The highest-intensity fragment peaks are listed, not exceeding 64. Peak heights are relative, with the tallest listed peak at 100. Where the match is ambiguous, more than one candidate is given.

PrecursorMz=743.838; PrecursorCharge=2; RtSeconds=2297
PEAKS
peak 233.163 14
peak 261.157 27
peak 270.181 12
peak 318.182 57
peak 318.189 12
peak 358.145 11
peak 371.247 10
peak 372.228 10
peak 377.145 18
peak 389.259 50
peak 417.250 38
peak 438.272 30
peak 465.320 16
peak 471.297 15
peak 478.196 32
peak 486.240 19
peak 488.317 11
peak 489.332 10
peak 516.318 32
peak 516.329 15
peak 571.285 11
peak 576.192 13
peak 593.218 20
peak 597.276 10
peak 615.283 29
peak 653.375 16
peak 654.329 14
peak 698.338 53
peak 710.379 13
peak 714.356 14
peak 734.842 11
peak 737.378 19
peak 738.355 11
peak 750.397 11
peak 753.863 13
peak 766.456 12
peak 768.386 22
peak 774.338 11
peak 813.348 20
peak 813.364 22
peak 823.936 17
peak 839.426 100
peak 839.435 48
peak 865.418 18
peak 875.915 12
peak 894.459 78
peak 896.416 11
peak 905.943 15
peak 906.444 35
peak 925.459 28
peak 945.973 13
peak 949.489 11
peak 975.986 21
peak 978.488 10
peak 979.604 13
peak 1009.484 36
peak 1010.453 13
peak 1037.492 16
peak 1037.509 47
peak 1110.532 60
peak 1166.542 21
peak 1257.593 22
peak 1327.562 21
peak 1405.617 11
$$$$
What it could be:
#1 NDFTDPVSN[+0.9840]TTFK	likely, 75%
Peak labels:
y6 698.34
y8 894.46
y9 1009.48
y10 1110.53
y11 1257.59
b3 377.15
b4 478.20
b5 593.22
b5-NH3 576.19
precursor-H2O++ 734.84

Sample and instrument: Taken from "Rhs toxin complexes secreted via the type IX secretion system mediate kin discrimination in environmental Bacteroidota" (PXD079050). The biological material was derived from Chryseobacterium nematophagum. Proteolytic enzyme: trypsin. Mass spectrometer used: timsTOF HT.